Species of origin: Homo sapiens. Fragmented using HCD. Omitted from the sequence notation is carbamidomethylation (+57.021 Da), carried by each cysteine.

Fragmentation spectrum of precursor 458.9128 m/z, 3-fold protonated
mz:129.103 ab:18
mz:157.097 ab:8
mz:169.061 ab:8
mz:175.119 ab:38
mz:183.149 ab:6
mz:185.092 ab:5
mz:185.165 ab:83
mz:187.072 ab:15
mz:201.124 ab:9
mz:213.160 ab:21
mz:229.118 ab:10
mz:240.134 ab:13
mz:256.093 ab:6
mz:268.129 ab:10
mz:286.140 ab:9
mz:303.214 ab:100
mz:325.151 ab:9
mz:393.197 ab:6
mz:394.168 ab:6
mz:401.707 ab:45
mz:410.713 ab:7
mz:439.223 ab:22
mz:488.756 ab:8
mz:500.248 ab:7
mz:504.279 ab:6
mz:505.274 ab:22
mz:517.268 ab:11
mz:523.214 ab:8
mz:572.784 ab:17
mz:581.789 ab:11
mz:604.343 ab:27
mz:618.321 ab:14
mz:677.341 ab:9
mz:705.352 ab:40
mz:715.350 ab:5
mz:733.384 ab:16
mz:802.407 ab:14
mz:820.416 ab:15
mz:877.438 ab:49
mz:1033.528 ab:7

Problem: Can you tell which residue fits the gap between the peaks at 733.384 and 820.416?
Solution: The peaks are 87.032 apart, matching serine (S) with residue mass 87.032.

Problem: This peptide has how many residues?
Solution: Its length is 13 residues.

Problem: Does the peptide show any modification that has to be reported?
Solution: None to report.

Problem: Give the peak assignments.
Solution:
y1: 175.119
y2: 303.214
y4: 505.274
y5: 604.343
y6: 733.384
y7: 820.416
y7++: 410.713
y8: 877.438
y8++: 439.223
y9++: 488.756
y10: 1033.528
y10++: 517.268
y11++: 581.789
b2: 213.160
y7-H2O: 802.407
y7-H2O++: 401.707
y11-H2O++: 572.784
a2: 185.165
int GV-CO: 129.103
int GV: 157.097
int EG-H2O: 169.061
int EG: 187.072
int VE-CO: 201.124
int VE: 229.118
int VEG-H2O: 268.129
int VEG: 286.140

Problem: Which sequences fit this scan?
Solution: IVEGVGSEVSDKR
How sure: confident, 99%

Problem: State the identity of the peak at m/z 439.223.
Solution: Identity of m/z 439.223: y8++ - the last 8 residues (GSEVSDKR), charge 2+.

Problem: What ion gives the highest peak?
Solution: m/z 303.214 corresponds to y2, i.e. the last 2 residues (KR), charge 1+.